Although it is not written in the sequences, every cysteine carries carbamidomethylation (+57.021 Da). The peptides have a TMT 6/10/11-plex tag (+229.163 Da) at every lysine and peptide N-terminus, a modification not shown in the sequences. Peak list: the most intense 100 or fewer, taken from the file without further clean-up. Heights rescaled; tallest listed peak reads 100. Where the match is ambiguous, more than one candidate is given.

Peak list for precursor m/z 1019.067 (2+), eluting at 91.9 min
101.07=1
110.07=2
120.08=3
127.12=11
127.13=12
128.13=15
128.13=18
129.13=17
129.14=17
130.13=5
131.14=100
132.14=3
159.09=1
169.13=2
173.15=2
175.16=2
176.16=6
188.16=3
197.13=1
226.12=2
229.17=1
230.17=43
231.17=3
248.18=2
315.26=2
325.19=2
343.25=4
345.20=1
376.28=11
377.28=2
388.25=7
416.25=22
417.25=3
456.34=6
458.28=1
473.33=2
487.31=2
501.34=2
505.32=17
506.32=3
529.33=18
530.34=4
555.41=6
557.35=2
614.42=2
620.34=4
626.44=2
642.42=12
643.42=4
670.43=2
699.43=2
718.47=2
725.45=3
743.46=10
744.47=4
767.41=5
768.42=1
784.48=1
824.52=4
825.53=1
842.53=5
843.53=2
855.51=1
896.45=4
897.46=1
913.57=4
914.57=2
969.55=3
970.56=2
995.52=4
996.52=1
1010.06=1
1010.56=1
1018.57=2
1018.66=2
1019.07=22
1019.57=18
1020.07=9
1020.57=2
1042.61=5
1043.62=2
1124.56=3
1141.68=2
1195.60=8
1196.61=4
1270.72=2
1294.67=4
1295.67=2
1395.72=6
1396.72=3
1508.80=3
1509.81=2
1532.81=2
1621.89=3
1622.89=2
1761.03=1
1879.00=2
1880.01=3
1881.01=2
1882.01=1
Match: WLLTVAEVEFDEK
Confidence in the match: 99%
PTMs: only the fixed ones; Chemical formula: C90[13C]8H151N17[15N]2O27; Theoretical neutral mass: 2036.1236 Da; Stretches of unproven order: none
Peaks accounted for:
- tag reporter, 131.14
- tag ion, 230.17
- prec(2+), 1019.07
- b1, 416.25
- b2, 529.33
- prec(2+) 13C, 1019.57
- tag reporter, 128.13
- tag reporter, 129.14
- y2, 505.32
- tag reporter, 129.13
- tag reporter, 128.13
- tag reporter, 127.13
- b3, 642.42
- tag reporter, 127.12
- y1, 376.28
- b4, 743.46
- prec(2+) 13C2, 1020.07
- y8, 1195.60
- a1, 388.25
- y10, 1395.72
- y4, 767.41
- b7, 1042.61
- tag reporter, 130.13
- b5, 842.53
- y5, 896.45
- b6, 913.57
- b2 13C, 530.34
- y6, 995.52
- y8 13C, 1196.61
- y3, 620.34
- b3 13C, 643.42
- b4 13C, 744.47
- b5-H2O, 824.52
- y9, 1294.67
- y2 13C, 506.32
- b1 13C, 417.25
- y11, 1508.80
- y7, 1124.56
- b4-H2O, 725.45
- y10 13C, 1396.72
- tag ion 13C, 231.17
- F immonium, 120.08
- y12, 1621.89
- tag reporter 13C, 132.14
- a2, 501.34
- y11 13C, 1509.81
- b8, 1141.68
- b7 13C, 1043.62
- b9, 1270.72
- b5 13C, 843.53
- y2-H2O, 487.31
- y9 13C, 1295.67
- a3, 614.42
- b6 13C, 914.57
- y12 13C, 1622.89
- b11, 1532.81
- y1 13C, 377.28
- prec(2+) 13C3, 1020.57
- y5 13C, 897.46
- y4 13C, 768.42
- W immonium, 159.09
- y6 13C, 996.52
- prec-H2O(2+) 13C, 1010.56
- b5-H2O 13C, 825.53
- prec-H2O(2+), 1010.06

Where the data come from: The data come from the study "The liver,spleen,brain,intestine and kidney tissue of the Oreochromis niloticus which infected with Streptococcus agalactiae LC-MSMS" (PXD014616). This one is from Oreochromis niloticus niloticus. Sample details: fraction: 10. The protease here was trypsin. Fragmentation: HCD; instrument: Q Exactive.